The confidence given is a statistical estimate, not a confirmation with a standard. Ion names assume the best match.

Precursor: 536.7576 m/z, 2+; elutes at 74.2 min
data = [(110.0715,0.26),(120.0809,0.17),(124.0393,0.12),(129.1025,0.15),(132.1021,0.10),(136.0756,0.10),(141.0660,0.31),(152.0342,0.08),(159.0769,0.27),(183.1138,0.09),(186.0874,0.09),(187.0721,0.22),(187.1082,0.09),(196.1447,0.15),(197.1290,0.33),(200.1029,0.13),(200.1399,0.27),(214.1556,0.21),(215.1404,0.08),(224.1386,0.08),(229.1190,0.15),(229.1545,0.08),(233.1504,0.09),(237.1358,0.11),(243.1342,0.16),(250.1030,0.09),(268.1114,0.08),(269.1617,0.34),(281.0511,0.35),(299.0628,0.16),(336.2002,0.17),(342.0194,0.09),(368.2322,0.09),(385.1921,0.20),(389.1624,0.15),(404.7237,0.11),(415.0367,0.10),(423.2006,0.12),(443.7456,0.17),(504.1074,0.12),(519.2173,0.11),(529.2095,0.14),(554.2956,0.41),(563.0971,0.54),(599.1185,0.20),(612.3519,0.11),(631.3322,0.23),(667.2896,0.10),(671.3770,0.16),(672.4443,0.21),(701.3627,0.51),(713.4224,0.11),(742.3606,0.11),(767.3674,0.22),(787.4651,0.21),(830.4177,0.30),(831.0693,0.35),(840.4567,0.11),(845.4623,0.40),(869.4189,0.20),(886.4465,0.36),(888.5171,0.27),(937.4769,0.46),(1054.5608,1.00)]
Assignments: y1+ at 132.10, y2+ at 269.16, y3+ at 368.23, y5+ at 554.30, y6+ at 701.36, y8+ at 886.45, b2+ at 187.07, b5+ at 519.22, y8-NH3+ at 869.42, a2+ at 159.08, int. GEVH at 423.20, Imm-H at 110.07, Imm-F at 120.08
Match: GEGQFGEVHL (0.99)
PTMs: none
Formula: C47H69N13O16
Calculated monoisotopic mass: 1071.4985 Da
Bond coverage: 6 of 9
Precursor neutral mass: 1071.501 Da
Residues whose order the peaks leave open: G1-E2, G3-Q4, G6-E7

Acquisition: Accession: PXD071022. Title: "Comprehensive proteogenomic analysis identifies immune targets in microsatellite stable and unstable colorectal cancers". The sample under study is from Homo sapiens. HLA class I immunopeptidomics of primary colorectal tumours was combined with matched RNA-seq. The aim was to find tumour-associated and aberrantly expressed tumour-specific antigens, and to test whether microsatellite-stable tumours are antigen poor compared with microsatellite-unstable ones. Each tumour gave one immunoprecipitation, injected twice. Conditions of this sample: material: primary tumor tissue (colon); clinical group: colorectal adenocarcinoma; extract: HLA class I peptides (W6/32 immunoprecipitation). No protease step here; the peptides were measured undigested. The data come from Orbitrap Ascend.